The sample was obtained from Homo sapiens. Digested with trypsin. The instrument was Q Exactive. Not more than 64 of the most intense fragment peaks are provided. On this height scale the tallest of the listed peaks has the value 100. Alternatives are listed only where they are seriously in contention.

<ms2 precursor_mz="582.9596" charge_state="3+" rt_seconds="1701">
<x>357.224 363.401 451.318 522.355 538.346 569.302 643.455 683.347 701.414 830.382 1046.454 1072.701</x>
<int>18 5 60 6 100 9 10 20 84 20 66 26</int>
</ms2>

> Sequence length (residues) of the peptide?
It has 12 residues.

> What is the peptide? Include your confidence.
1. SIRPDNM[+15.9949]SEYSK[+304.2071] (secure, 99%)

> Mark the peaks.
y1 +K[+304.2071] 451.318
y2 +S 538.346
y3 +Y 701.414
b3 +SIR 357.224
b5 +PD 569.302
b6 +N 683.347
b7 +M[+15.9949] 830.382
b9 +SE 1046.454

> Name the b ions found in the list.
b3, b5, b6, b7 and b9.

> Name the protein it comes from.
Histone deacetylase 1 (HDAC1, Q13547), residues 78 to 89; the same sequence is also encoded elsewhere (other genes: 1).

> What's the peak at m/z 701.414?
m/z: 701.414 | Ion: y3 | Description: the last 3 residues (YSK), charge 1+

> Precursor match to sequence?
The computed m/z is 582.9599; the error is therefore -0.5 ppm.